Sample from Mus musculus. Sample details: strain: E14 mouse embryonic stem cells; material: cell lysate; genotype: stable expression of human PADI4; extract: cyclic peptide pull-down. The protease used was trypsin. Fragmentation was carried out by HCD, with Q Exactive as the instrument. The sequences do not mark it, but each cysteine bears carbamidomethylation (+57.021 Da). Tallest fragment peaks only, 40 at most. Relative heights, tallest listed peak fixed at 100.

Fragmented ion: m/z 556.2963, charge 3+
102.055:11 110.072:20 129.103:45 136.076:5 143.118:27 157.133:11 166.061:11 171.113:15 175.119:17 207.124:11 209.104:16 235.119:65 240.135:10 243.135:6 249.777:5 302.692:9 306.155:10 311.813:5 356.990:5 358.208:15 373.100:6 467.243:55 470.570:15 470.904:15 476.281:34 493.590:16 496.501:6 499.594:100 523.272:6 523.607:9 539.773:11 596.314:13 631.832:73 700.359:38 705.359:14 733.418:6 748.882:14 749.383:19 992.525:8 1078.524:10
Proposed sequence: VAPHALSEEEKSTLR
ID confidence: confident
PTMs: none | Calculated monoisotopic mass: 1665.8686 Da | Precursor mass error: -0.9 ppm | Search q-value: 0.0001 | Protein: Importin-11 (Ipo11, Q8K2V6) | Protein's organism: Mus musculus | Precursor neutral mass: 1665.867 Da | Stretches of unproven order: A5-L6, S7-E9, S12-L14
What each peak is: 175.119 = y1, 476.281 = y4, 302.692 = y5²⁺, 733.418 = y6, 1078.524 = y9, 539.773 = y9²⁺, 631.832 = y11²⁺, 700.359 = y12²⁺, 467.243 = y12³⁺, 748.882 = y13²⁺, 499.594 = y13³⁺, 523.272 = y14³⁺, 171.113 = b2, 358.208 = y6-H2O²⁺, 143.118 = a2, 306.155 = int APH, 102.055 = imm(E), 110.072 = imm(H), 523.607 = y14³⁺ M+1, 749.383 = y13²⁺ M+1